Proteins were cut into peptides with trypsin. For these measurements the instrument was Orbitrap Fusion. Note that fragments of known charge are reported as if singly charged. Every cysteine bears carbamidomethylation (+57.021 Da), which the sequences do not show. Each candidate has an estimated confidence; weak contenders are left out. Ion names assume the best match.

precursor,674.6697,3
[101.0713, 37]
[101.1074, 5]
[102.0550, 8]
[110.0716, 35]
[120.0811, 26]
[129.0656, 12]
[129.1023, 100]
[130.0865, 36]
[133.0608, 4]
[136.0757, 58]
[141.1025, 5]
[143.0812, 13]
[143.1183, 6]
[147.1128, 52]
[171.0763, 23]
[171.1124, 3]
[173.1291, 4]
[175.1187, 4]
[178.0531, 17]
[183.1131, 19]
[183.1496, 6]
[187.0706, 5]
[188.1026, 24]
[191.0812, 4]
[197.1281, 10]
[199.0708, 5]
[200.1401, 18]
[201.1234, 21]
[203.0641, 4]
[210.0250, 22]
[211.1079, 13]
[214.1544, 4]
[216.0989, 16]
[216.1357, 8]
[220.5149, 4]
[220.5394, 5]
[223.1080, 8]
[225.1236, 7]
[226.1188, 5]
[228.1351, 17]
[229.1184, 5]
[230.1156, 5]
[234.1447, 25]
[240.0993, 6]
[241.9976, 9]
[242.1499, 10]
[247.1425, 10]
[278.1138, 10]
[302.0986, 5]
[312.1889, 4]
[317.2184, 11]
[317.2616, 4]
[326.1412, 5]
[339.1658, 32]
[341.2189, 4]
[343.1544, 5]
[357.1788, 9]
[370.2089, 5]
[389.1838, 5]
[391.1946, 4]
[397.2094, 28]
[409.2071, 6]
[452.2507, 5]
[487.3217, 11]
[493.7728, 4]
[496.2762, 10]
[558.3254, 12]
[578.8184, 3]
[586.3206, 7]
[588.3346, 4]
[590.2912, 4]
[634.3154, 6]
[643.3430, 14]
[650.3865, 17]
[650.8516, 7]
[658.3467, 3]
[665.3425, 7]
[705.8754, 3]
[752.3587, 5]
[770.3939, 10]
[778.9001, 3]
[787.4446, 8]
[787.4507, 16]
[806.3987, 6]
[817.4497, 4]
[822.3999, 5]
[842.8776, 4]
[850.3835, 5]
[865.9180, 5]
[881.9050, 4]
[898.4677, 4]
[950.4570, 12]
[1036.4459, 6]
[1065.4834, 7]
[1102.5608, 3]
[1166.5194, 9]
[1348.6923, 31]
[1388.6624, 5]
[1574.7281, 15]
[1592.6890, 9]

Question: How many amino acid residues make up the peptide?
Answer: 18 residues long.

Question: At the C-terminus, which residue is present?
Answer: Lysine (K).

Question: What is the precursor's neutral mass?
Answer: 2020.987 Da = 3 × (m/z − 1.00728).

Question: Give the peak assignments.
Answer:
ion	m/z
y1	147.1128
y3	317.2184
y5	487.3217
y6	650.3865
y7	787.4446
y9++	493.7728
y13	1388.6624
y14++	752.3587
y16++	865.9180
b5	634.3154
b7	850.3835
b9	1036.4459
b14	1592.6890
b16++	881.9050
y1-H2O	129.1023
y1-NH3	130.0865
y8-NH3	898.4677
b3-NH3	389.1838
a1	101.1074
a7	822.3999
int. GIG	228.1351
int. GIGI	341.2189
int. YNL	391.1946
imm(Q)	101.0713
imm(E)	102.0550
imm(H)	110.0716
imm(Y)	136.0757

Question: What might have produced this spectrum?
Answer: KYNLDSEADAQHYGIGIK - 99%